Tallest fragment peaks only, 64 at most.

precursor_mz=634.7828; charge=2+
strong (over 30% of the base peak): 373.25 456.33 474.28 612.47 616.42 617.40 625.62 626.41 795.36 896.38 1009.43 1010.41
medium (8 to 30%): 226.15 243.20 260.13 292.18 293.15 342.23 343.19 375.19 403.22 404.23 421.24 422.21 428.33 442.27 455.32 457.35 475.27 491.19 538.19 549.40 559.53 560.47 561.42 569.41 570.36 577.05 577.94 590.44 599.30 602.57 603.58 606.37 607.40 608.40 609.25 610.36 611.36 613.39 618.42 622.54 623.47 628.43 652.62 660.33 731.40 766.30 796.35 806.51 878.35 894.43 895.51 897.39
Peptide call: MQDYAWTPKE 99%
Formula: C57H81N13O18S
Monoisotopic mass: 1267.5543 Da
Matched intensity: 42%
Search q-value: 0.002
Precursor neutral mass: 1267.551 Da
Peptide ends: one end was not made by the enzyme
Residues the ladder does not order: P8-E10
Interpreted peaks: 373.25: y3, 474.28: y4, 660.33: y5, 731.40: y6, 894.43: y7, 1009.43: y8, 569.41: y9++, 260.13: b2, 375.19: b3, 538.19: b4, 609.25: b5, 795.36: b6, 896.38: b7, 878.35: b7-H2O, 625.62: prec-H2O++, 475.27: y4 isotope, 796.35: b6 isotope, 895.51: y7 isotope, 897.39: b7 isotope, 1010.41: y8 isotope

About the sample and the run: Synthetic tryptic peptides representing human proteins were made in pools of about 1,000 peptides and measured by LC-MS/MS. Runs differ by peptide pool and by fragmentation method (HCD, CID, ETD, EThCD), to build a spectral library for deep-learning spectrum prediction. Sample conditions: run type: standard; material: synthetic tryptic peptide pool. Instrument and fragmentation method: Orbitrap Fusion ETD, CID. Fragments were measured at unit resolution, so match them within 0.5 m/z. The peptides are synthetic standards.